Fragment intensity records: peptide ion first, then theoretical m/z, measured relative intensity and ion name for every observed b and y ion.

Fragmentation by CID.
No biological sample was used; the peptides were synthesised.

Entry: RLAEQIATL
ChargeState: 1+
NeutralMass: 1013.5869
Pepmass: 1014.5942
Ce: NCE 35
        mz norm. int.        Ion
  341.2296        100         b3
  470.2722       1000         b4
  545.3293         20         y5
  598.3307        260         b5
  711.4148        200         b6
  782.4519        310         b7
  858.4931         30         y8
  883.4996        640         b8

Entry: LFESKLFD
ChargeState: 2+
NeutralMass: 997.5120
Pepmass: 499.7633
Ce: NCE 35
        mz norm. int.        Ion
  261.1598        410         b2
  261.6497         40       y4^2
  281.1132         50         y2
  390.2024         80         b3
  433.2445        120       b7^2
  443.2213         70       y7^2
  477.2344         90         b4
  522.2922         40         y4
  605.3293         30         b5
  609.3243        220         y5
  718.4134         50         b6
  738.3668       1000         y6
  865.4818        110         b7
  885.4352         80         y7

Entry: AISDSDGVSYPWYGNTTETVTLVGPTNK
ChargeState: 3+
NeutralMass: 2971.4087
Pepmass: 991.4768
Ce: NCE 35
        mz norm. int.        Ion
  387.1874         30         b4
  459.2562         20         y4
  474.2195         40         b5
  515.3006         20      y10^2
  516.2776        170         y5
  589.2464         50         b6
  615.3461         60         y6
  630.3457         20      y12^2
  646.2679         30         b7
  728.4301        100         y7
  745.3363        390         b8
  766.4017         30      y15^2
  829.4778        140         y8
  832.3683        160         b9
  847.9334         30      y16^2
  928.5462         70         y9
  940.9731         40      y17^2
  995.4316         60        b10
 1029.5939         50        y10
 1071.0311        490      y19^2
 1092.4844         20        b11
 1114.5471       1000      y20^2
 1158.6365         40        y11
 1164.0813         90      y21^2
 1192.5920        140      y22^2
 1250.1056        100      y23^2
 1259.6842         40        y12
 1278.5637         30        b12
 1293.6216         60      y24^2
 1351.1350         30      y25^2
 1360.7318         20        y13
 1394.6510        140      y26^2
 1441.6271         40        b13
 1498.6486         20        b14
 1531.7963         30        y15
 1694.8595         30        y16
 1713.7391         50        b16

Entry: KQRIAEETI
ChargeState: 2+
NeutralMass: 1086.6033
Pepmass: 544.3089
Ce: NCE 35
        mz norm. int.        Ion
  233.1496        202         y2
  263.6766         36       b4^2
  299.1952         12       b5^2
  362.1922         24         y3
  363.7165         60       b6^2
  413.2619        119         b3
  428.2378        405       b7^2
  478.7616       1000       b8^2
  480.2614         83       y8^2
  491.2348         48         y4
  526.3460        571         b4
  562.2719         12         y5
  597.3831        167         b5
  675.3560         24         y6
  726.4257        202         b6
  831.4570         83         y7
  855.4683        298         b7
  956.5160         48         b8
  959.5156        226         y8

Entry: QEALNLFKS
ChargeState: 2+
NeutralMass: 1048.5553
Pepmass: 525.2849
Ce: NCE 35
        mz norm. int.        Ion
  234.1448        571         y2
  258.1085        143         b2
  329.1456        143         b3
  381.2133        857         y3
  396.7343        571       y7^2
  442.2296        214         b4
  461.2556        143       y8^2
  472.7636        286       b8^2
  494.2973        857         y4
  608.3402       1000         y5
  669.3566        143         b6
  721.4243        214         y6
  792.4614        428         y7
  816.4250        428         b7

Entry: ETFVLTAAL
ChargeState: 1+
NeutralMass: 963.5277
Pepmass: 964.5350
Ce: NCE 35
        mz norm. int.        Ion
  477.2344         25         b4
  488.3079         38         y5
  587.3763         25         y6
  590.3184         88         b5
  691.3661         75         b6
  734.4447         75         y7
  762.4033        488         b7
  833.4404       1000         b8

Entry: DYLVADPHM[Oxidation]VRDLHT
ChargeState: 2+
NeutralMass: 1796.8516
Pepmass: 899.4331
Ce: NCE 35
        mz norm. int.        Ion
  279.0975         60         b2
  370.2085         30         y3
  392.1816        170         b3
  485.2354         20         y4
  491.2500        150         b4
  512.7533         20       y8^2
  529.7342         50       b9^2
  561.2797        230       y9^2
  562.2871        100         b5
  618.7932         20      y10^2
  641.3365         60         y5
  654.3117         40      y11^2
  657.3190         30      b11^2
  677.3141        160         b6
  703.8459         50      y12^2
  714.8325         30      b12^2
  740.4050         60         y6
  760.3879         30      y13^2
  771.3745         50      b13^2
  839.9039        370      b14^2
  841.9196        190      y14^2
  887.4404         20         y7
  911.4258         20         b8
 1024.4993         20         y8
 1058.4612        110         b9
 1121.5520       1000         y9
 1157.5295         40        b10
 1236.5790         90        y10
 1307.6161         60        y11
 1313.6307         10        b11
 1406.6846         30        y12
 1428.6576         40        b12
 1541.7417         50        b13

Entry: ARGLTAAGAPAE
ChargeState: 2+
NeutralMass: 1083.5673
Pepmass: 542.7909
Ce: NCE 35
        mz norm. int.        Ion
  219.0975         30         y2
  316.1503        610         y3
  385.2194         10       b9^2
  387.1874         30         y4
  398.2510         30         b4
  433.7458         80      b10^2
  444.2089         60         y5
  469.2643        100      b11^2
  499.2987         30         b5
  515.2460         60         y6
  570.3358         50         b6
  586.2831         20         y7
  641.3729        130         b7
  687.3308         20         y8
  698.3944         60         b8
  769.4315       1000         b9
  857.4363         10        y10
  937.5214         40        b11